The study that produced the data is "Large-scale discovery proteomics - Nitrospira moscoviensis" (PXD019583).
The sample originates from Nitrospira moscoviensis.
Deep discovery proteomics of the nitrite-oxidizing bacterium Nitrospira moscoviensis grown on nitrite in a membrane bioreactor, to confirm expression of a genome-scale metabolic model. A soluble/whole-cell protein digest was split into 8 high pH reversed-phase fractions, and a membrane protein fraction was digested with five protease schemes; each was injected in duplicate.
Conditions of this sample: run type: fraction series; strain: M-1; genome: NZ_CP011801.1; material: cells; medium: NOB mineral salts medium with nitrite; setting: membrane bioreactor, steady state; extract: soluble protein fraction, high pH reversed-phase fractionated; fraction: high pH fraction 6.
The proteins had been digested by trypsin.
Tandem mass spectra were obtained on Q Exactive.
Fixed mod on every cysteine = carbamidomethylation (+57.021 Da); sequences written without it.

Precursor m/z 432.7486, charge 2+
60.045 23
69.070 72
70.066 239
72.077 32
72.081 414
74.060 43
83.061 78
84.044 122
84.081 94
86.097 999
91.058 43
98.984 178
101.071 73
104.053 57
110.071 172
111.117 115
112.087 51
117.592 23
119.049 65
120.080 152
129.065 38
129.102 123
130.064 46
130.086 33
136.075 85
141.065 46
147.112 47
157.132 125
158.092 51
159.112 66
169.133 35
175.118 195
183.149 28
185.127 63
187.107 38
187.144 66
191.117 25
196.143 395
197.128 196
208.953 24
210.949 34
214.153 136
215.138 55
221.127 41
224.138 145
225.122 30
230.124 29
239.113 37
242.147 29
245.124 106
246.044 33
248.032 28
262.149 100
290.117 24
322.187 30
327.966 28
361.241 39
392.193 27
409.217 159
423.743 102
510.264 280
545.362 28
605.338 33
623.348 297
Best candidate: QLLTFSR
Estimated confidence: secure, 99%
Formula: C39H65N11O11; Calculated mass: 863.4865 Da; Precursor error: -4.5 ppm; Share of listed intensity explained: 52%; Protein: histidine kinase (NITMOv2_0153, A0A0K2G6M1); Protein positions: 208-214; Taxon: Nitrospira moscoviensis; Precursor neutral mass: 863.483 Da; Residues the ladder does not order: Q1-L2
Marked peaks: 60.045 is imm(S) | 74.060 is imm(T) | 84.044 is imm(Q-17) | 86.097 is imm(L/I) | 101.071 is a(1) | 112.087 is imm(R-17) | 120.080 is imm(F) | 158.092 is y(1)-17 | 175.118 is y(1) | 187.144 is internal LT-28 | 197.128 is internal LT-18 | 214.153 is a(2) | 215.138 is internal LT | 224.138 is b(2)-18 | 225.122 is b(2)-17 | 242.147 is b(2) | 245.124 is y(2)-17 | 262.149 is y(2) | 392.193 is y(3)-17 | 409.217 is y(3) | 423.743 is precursor-18^2 | 510.264 is y(4) | 605.338 is y(5)-18 | 623.348 is y(5)